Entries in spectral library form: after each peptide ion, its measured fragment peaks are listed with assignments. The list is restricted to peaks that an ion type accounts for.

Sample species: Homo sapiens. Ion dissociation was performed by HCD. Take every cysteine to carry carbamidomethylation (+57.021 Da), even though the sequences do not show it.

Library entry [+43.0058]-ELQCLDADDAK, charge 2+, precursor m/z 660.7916
101.071 = 2541 <imm. Q>, 102.055 = 4143 <imm. E>, 129.102 = 8610 <y1-H2O>, 130.087 = 2028 <y1-NH3>, 145.061 = 3575 <a1>, 147.113 = 7156 <y1>, 173.056 = 10000 <b1>, 201.124 = 5698 <y2-NH3>, 218.150 = 3695 <y2>, 286.139 = 3011 <b2>,
302.099 = 1968 <DAD internal>, 333.176 = 1867 <y3>, 448.203 = 1903 <y4>, 509.217 = 1839 <y9-H2O²⁺>, 519.241 = 5094 <y5>, 634.269 = 4951 <y6>, 747.355 = 5130 <y7>, 907.387 = 6140 <y8>, 1035.448 = 2083 <y9>
Estimated confidence: almost certain

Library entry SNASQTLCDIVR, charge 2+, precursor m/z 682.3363
101.071 = 2751 <imm. Q>, 133.043 = 970 <imm. C(cam)>, 174.088 = 734 <a2>, 175.119 = 2815 <y1>, 185.055 = 692 <b2-NH3>, 186.088 = 2761 <NA internal>, 202.082 = 10000 <b2>, 212.103 = 644 <QT-H2O internal>, 215.138 = 822 <TL internal>, 216.098 = 1008 <SQ internal>,
230.113 = 525 <QT internal>, 245.125 = 665 <a3>, 255.109 = 612 <b3-H2O>, 256.094 = 985 <b3-NH3>, 273.119 = 5024 <b3>, 274.186 = 576 <y2>, 342.140 = 908 <b4-H2O>, 360.152 = 667 <b4>, 387.270 = 674 <y3>, 502.302 = 792 <y4>,
662.327 = 3750 <y5>, 775.411 = 4385 <y6>, 876.464 = 6348 <y7>, 987.480 = 1827 <y8-NH3>, 1004.523 = 3921 <y8>, 1091.554 = 4429 <y9>, 1162.586 = 2209 <y10>
Estimated confidence: almost certain

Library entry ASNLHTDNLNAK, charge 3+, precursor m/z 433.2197
110.071 = 431 <imm. H>, 129.102 = 842 <y1-H2O>, 130.086 = 233 <y1-NH3>, 131.081 = 2061 <a2>, 147.113 = 930 <y1>, 159.076 = 2330 <b2>, 200.139 = 378 <y2-H2O>, 202.082 = 303 <SN internal>, 218.151 = 381 <y2>, 315.167 = 266 <y3-NH3>,
332.192 = 896 <y3>, 365.192 = 422 <NLH internal>, 447.729 = 707 <y8-H2O²⁺>, 456.728 = 2299 <y8²⁺>, 505.252 = 243 <b5-H2O>, 513.272 = 895 <y9²⁺>, 561.282 = 367 <y10-H2O²⁺>, 561.784 = 1118 <y10-NH3²⁺>, 570.293 = 5513 <y10²⁺>, 604.805 = 2183 <y11-H2O²⁺>,
613.808 = 10000 <y11²⁺>, 674.345 = 354 <y6>, 775.396 = 2478 <y7>, 912.457 = 814 <y8>
Estimated confidence: almost certain

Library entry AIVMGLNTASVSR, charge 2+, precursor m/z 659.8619
157.134 = 5376 <a2>, 175.120 = 959 <y1>, 185.129 = 8003 <b2>, 203.122 = 1992 <VM-CO internal>, 231.117 = 1208 <VM internal>, 262.152 = 1598 <y2>, 284.198 = 7695 <b3>, 288.139 = 1085 <VMG internal>, 302.155 = 570 <MGL internal>, 361.221 = 784 <y3>,
387.244 = 440 <a4>, 401.224 = 366 <IVMG internal>, 415.240 = 568 <b4>, 444.265 = 369 <a5>, 448.253 = 2732 <y4>, 472.262 = 1239 <b5>, 518.271 = 364 <y10²⁺>, 519.291 = 2354 <y5>, 557.351 = 453 <a6>, 567.805 = 346 <y11²⁺>,
585.346 = 668 <b6>, 620.339 = 2457 <y6>, 716.372 = 563 <y7-H2O>, 717.358 = 520 <y7-NH3>, 734.382 = 5654 <y7>, 830.448 = 344 <y8-NH3>, 847.466 = 2239 <y8>, 886.476 = 500 <y9-H2O>, 887.465 = 900 <y9-NH3>, 904.488 = 10000 <y9>,
1018.505 = 365 <y10-NH3>, 1035.528 = 4963 <y10>, 1134.599 = 1844 <y11>
Estimated confidence: almost certain

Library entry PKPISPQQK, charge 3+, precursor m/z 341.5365
129.102 = 1920 <y1-H2O>, 130.086 = 167 <y1-NH3>, 147.112 = 609 <y1>, 183.149 = 1095 <PI-CO internal>, 211.144 = 506 <PI internal>, 226.118 = 749 <PQ internal>, 226.155 = 1314 <b2>, 242.132 = 221 <y4-NH3²⁺>, 250.644 = 5832 <y4²⁺>, 253.159 = 1651 <b5-H2O²⁺>,
257.160 = 661 <y2-H2O>, 258.144 = 825 <y2-NH3>, 262.165 = 694 <b5²⁺>, 275.171 = 926 <y2>, 294.160 = 1099 <y5²⁺>, 298.176 = 760 <PIS internal>, 310.691 = 167 <b6²⁺>, 323.207 = 158 <b3>, 335.534 = 2151 <parent-H2O³⁺>, 339.238 = 205 <KPI internal>,
354.177 = 759 <PQQ internal>, 385.218 = 1027 <y3-H2O>, 386.203 = 1404 <y3-NH3>, 399.229 = 752 <y7²⁺>, 403.230 = 805 <y3>, 426.271 = 208 <KPIS internal>, 430.233 = 189 <b8-NH3²⁺>, 463.277 = 1088 <y8²⁺>, 482.271 = 171 <y4-H2O>, 483.259 = 175 <y4-NH3>,
500.282 = 10000 <y4>, 505.313 = 239 <b5-H2O>, 523.327 = 972 <b5>, 587.316 = 1685 <y5>
Estimated confidence: almost certain